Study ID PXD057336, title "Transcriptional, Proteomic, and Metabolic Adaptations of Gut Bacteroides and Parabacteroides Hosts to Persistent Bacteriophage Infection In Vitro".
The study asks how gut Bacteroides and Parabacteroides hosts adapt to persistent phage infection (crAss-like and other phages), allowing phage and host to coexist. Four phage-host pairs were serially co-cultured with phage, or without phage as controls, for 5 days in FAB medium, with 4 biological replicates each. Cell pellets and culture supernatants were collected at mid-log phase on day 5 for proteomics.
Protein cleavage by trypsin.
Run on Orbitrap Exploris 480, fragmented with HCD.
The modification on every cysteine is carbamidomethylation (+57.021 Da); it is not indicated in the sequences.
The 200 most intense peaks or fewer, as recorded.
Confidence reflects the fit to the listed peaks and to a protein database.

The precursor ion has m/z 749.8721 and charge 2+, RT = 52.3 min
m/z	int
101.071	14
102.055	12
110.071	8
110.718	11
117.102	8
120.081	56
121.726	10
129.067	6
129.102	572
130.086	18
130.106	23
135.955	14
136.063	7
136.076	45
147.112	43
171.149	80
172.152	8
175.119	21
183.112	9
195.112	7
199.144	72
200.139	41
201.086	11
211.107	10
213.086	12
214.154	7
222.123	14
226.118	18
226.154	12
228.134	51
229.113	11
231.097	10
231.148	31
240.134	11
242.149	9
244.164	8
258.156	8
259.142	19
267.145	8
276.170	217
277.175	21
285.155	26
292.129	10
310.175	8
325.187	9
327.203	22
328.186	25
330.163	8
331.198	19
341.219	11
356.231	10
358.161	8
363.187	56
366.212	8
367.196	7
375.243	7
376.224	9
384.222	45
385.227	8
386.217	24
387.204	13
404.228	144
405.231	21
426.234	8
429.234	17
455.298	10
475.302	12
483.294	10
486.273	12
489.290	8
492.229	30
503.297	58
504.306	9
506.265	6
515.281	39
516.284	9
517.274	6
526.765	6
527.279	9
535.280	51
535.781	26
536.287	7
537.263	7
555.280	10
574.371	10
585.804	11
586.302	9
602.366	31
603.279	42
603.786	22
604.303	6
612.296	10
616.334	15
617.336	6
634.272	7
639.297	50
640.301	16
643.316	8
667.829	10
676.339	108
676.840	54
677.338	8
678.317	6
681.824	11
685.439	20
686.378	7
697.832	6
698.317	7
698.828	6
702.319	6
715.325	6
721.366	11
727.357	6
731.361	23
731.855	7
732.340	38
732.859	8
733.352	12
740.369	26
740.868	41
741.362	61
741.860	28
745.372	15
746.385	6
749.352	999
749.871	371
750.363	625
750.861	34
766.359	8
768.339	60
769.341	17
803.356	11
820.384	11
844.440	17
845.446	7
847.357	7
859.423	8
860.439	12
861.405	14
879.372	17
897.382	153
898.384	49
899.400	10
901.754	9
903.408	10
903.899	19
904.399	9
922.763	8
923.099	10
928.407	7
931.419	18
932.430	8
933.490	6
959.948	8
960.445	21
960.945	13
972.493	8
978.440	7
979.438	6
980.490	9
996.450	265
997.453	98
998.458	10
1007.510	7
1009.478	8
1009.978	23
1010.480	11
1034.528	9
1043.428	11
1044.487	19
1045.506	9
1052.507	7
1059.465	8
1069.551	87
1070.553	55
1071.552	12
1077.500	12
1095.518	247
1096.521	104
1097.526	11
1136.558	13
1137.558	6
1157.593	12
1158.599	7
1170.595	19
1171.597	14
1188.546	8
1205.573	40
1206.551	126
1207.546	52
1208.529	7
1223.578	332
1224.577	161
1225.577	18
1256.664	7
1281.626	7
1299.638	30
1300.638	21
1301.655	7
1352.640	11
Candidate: FKQVVEEFESEK, high
Error: -3.7 ppm | Cleavages seen: 11 of 11 | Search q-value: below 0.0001 | Stretches of unproven order: none
Labelled peaks: 147.112: y1 +K; 363.187: y3 +SE; 492.229: y4 +E; 639.297: y5 +F; 768.339: y6 +E; 897.382: y7 +E; 996.450: y8 +V; 1095.518: y9 +V; 676.339: y11^2 +KQ; 276.170: b2 +FK; 404.228: b3 +Q; 503.297: b4 +V; 602.366: b5 +V; 1007.510: b8 +EEF; 1136.558: b9 +E; 612.296: b10^2 +S; 1352.640: b11 +E; 129.102: y1-H2O; 130.086: y1-NH3; 879.372: y7-H2O; 978.440: y8-H2O; 1077.500: y9-H2O; 667.829: y11-NH3^2; 259.142: b2-NH3; 386.217: b3-H2O; 387.204: b3-NH3; 486.273: b4-NH3; 1205.573: b10-H2O; 475.302: a4; 574.371: a5; 740.868: precursor-H2O^2; 741.362: precursor-NH3^2; 749.871: precursor^2; 200.139: int. QV-CO; 228.134: int. QV; 327.203: int. QVV; 356.231: int. KQV; 358.161: int. VEE; 455.298: int. KQVV; 101.071: immonium Q; 102.055: immonium E; 120.081: immonium F; 130.106: y1-H2O 13C; 277.175: b2 13C; 405.231: b3 13C; 640.301: y5 13C; 676.840: y11^2 13C; 677.338: y11^2 13C2; 741.860: precursor-NH3^2 13C; 769.341: y6 13C; 898.384: y7 13C; 979.438: y8-H2O 13C; 997.453: y8 13C; 998.458: y8 13C2; 1096.521: y9 13C; 1097.526: y9 13C2; 1137.558: b9 13C
Probable second peptide in the scan: VVETPQVETPKAEA (2+), giving 199.144: b2; 328.186: b3; 429.234: b4; 515.281: y5; 745.372: y7; 844.440: y8; 972.493: y9; 1069.551: y10; 1170.595: y11; 1299.638: y12